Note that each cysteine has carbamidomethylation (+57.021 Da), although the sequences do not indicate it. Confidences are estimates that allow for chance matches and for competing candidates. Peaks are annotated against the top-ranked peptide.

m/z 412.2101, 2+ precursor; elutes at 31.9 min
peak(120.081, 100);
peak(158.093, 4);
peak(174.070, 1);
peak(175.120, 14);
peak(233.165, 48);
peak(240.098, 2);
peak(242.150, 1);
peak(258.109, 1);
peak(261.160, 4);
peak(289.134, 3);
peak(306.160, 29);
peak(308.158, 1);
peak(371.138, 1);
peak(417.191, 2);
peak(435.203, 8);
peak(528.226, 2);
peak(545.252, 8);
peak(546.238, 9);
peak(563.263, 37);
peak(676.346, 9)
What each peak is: 175.120 [y1], 306.160 [y2], 435.203 [y3], 563.263 [y4], 676.346 [y5], 261.160 [b2], 158.093 [y1-NH3], 289.134 [y2-NH3], 417.191 [y3-H2O], 545.252 [y4-H2O], 546.238 [y4-NH3], 233.165 [a2], 240.098 [int QE-H2O], 242.150 [int LQ], 258.109 [int QE], 120.081 [immonium F]
Matches:
  FLQEMR - 99%
Molecular formula: C36H58N10O10S | Precursor mass error: -0.2 ppm | Matched intensity: 98% | From protein: PAX3- and PAX7-binding protein 1 (PAXBP1, Q9Y5B6) | Taxon: Homo sapiens | Order not fixed by the main ion series: none

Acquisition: The sample was obtained from Homo sapiens. Digestion protease: trypsin. Fragment ions were generated by HCD.